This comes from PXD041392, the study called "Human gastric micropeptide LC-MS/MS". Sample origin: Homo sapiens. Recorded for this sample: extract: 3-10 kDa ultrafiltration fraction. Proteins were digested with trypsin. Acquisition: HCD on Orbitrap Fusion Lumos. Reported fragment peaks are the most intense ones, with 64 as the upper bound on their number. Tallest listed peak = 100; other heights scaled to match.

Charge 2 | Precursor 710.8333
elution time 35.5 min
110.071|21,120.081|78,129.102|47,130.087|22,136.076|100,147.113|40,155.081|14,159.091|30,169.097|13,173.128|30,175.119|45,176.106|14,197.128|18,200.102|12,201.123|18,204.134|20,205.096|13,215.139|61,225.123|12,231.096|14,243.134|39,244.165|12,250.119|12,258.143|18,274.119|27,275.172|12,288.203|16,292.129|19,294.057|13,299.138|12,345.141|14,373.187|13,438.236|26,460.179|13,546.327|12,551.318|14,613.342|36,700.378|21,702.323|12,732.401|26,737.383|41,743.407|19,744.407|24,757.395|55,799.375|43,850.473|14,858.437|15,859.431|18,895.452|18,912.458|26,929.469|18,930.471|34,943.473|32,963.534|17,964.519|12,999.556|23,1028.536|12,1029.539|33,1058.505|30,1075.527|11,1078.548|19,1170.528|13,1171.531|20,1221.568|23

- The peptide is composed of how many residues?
  12 amino acid residues.

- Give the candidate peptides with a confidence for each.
  QAYDWGSPVQNR [firm]

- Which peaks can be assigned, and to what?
  m/z 136.076: immonium Y
m/z 159.091: immonium W
m/z 175.119: y1
m/z 200.102: b2
m/z 460.179: b4-H2O
m/z 613.342: y5
m/z 700.378: y6
m/z 702.323: prec-NH3^2
m/z 757.395: y7
m/z 943.473: y8
m/z 1058.505: y9
m/z 1221.568: y10

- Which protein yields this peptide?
  Gastric triacylglycerol lipase (LIPF, P07098), residues 304 to 315.